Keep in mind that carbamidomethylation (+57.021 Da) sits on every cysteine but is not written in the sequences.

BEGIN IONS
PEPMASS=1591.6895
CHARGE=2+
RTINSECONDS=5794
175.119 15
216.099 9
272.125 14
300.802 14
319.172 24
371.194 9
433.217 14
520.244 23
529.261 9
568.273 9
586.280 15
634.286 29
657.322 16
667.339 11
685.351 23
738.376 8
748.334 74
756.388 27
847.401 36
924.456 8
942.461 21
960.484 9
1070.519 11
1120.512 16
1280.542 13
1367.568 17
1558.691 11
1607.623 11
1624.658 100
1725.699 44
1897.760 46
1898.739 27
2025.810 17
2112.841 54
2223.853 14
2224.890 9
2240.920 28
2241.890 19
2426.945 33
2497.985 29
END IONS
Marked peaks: y1 +R = 175.119, y3 +GS = 319.172, y4 +N = 433.217, y5 +S = 520.244, y6 +N = 634.286, y7 +N = 748.334, y8 +V = 847.401, y9 +I = 960.484, y10 +C = 1120.512, y11 +C = 1280.542, y12 +S = 1367.568, y14 +PC = 1624.658, y15 +T = 1725.699, y17 +GD = 1897.760, y18 +Q = 2025.810, y19 +S = 2112.841, y20 +Q = 2240.920, y21 +W = 2426.945, y22 +A = 2497.985, b3 +GVD = 272.125, b4 +V = 371.194, b6 +SQ = 586.280, b7 +V = 685.351, b8 +A = 756.388, b9 +W = 942.461, b10 +Q = 1070.519, b15 = 1558.691, y14-NH3 = 1607.623, y20-NH3 = 2223.853, b6-H2O = 568.273, b7-H2O = 667.339, b8-H2O = 738.376, b9-H2O = 924.456, int. SQ = 216.099
Candidate: GVDVSQVAWQSQGDTPCSCCIVNNSNGSR
Match confidence: very strong
PTMs: only the fixed ones
Monoisotopic mass: 3181.3611 Da
Intensity explained: 90%
Bonds covered: 22 of 28
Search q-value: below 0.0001
Protein: Ketohexokinase (Khk, Q02974)
Protein positions: 80-108
Organism: Rattus norvegicus
Neutral mass: 3181.364 Da
Residues the ladder does not order: G1-D3, S5-Q6, G13-D14, P16-C17, G27-S28

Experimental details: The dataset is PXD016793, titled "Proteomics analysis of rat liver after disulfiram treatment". The sample was sourced from Rattus norvegicus. Sample details: strain: Sprague-Dawley; material: liver; treatment: disulfiram; dose: 100 mg/kg body weight; medium: standard diet; time: 12 weeks. Enzymatic digestion was performed using trypsin. The spectra come from Q Exactive, and fragmentation was by HCD.